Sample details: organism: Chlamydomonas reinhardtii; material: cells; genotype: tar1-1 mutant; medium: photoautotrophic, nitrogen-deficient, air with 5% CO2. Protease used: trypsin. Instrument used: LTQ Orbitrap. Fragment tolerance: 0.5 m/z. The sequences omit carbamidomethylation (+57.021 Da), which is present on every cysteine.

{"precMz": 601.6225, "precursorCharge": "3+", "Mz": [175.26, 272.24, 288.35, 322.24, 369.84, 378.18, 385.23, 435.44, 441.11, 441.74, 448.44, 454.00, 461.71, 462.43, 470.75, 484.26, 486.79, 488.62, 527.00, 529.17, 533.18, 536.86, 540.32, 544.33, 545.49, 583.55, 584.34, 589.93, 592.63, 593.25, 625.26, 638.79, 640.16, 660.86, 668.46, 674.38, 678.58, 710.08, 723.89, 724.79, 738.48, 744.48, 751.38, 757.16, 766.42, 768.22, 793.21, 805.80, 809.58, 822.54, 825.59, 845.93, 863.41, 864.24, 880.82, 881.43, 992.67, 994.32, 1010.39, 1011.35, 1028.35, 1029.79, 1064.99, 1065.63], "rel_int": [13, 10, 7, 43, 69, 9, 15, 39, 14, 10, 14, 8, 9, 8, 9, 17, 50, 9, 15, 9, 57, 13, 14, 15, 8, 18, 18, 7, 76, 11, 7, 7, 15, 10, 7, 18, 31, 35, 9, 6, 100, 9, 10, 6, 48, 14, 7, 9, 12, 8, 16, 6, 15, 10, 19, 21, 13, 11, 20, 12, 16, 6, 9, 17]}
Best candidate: AS[+79.9663]ASGAAGAAGAAAPGGAALPR
Estimated confidence: 0.50
Lower-ranked matches: ASAS[+79.9663]GAAGAAGAAAPGGAALPR, probability 0.50
Positional isomers that this scan does not fully resolve.
Fragment assignments under the best match: y1 +R 175.26; y2 +P 272.24; y3 +L 385.23; y6 +GAA 584.34; y8 +PG 738.48; y8^2+ 369.84; y9 +A 809.58; y13^2+ 540.32; y16^2+ +AGA 640.16; b5 454.00; b12^2+ 462.43; b13 +A 994.32; b14 +A 1065.63; b14^2+ 533.18; b17^2+ +PGG 638.79; b18^2+ +A 674.38; b19^2+ +A 710.08; b20^2+ +L 766.42; y10-17 863.41; b14-98^2+ 484.26; b17-98^2+ 589.93; b19-98^2+ 660.86; y10-17 isotope 864.24